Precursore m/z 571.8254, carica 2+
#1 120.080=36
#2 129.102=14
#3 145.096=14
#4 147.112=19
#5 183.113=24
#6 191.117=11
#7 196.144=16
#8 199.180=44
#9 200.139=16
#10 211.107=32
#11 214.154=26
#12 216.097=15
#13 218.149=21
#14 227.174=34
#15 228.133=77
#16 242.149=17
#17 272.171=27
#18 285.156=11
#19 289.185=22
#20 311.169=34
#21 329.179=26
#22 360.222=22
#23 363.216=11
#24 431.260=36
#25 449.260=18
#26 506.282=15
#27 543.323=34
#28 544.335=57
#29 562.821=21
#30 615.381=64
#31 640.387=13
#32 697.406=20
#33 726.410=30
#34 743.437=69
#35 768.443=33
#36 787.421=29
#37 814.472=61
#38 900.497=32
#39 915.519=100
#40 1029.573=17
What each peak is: 129.102: y1-18 | 147.112: y1 | 200.139: a2 | 211.107: b2-17 | 216.097: int NT | 218.149: y2 | 228.133: b2 | 285.156: int AAAA | 289.185: y3 | 311.169: b3-18 | 329.179: b3 | 360.222: y4 | 431.260: y5 | 449.260: y10-18^2 | 506.282: y11-18^2 | 544.335: y6 | 562.821: prec-18^2 | 615.381: y7 | 726.410: y8-17 | 743.437: y8 | 814.472: y9 | 915.519: y10 | 1029.573: y11
Leading candidate: LNTAQALAAAAK (0.90)
Error: -8.1 ppm
Intensity explained: 65%
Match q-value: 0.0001
Protein match: Poly(U)-binding-splicing factor rnp-6 (rnp-6, Q9N3S4)
Precursor neutral mass: 1141.636 Da
Stretches of unproven order: none

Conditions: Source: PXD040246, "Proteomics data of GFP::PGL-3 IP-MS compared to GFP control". This sample is of Caenorhabditis elegans origin. Embryo extracts incubated with GFP-Trap beads, washed, boiled in SDS buffer, SDS-PAGE and in-gel digestion; nanoLC (C18, 73-min gradient) on Orbitrap Exploris 480 with FAIMS Pro (CV -45/-65), DDA, label-free quantification. Sample conditions: material: embryos; treatment: heat stress (26 °C); extract: GFP-Trap immunoprecipitation. Digestion enzyme: trypsin. Tandem mass spectra were obtained on Orbitrap Exploris 480 by means of HCD fragmentation.